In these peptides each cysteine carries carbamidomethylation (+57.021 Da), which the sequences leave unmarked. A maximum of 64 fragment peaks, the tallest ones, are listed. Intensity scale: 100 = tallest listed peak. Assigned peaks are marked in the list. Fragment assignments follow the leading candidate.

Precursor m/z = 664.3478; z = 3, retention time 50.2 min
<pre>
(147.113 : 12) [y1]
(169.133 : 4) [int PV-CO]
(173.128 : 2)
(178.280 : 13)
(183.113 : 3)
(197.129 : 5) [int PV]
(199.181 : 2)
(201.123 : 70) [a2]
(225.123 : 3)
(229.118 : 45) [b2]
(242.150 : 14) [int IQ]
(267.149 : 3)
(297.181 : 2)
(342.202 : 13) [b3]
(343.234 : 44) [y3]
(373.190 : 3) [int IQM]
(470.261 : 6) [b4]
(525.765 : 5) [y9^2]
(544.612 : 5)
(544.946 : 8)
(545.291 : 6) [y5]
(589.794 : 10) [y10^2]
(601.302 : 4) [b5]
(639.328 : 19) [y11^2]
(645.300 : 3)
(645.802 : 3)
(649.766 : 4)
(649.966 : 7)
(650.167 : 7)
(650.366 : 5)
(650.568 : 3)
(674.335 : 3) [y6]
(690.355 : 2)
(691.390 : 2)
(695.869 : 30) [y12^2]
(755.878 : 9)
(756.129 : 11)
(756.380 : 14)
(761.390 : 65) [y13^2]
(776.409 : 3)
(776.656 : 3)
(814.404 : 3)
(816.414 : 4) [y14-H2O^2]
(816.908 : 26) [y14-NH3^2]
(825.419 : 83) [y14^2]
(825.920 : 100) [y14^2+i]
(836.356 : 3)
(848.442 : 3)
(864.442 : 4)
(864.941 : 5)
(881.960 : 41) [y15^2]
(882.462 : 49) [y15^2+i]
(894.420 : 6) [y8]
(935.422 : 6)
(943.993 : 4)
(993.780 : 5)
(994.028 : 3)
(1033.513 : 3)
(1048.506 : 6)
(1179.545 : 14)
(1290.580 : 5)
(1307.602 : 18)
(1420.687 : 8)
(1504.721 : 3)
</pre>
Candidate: DLIQMLVQRGYESDPVK (99%)
Mods: none; Elemental formula: C87H143N23O28S; Precursor mass error: +1.1 ppm; Backbone bonds with an ion: 12 of 16; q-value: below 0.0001; Measured neutral mass: 1990.022 Da

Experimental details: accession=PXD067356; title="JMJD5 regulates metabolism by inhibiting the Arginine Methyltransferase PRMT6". Organisms in this study: Homo sapiens and Mus musculus. Digested with trypsin. Mass spectrometer Orbitrap Fusion Lumos, fragmentation HCD.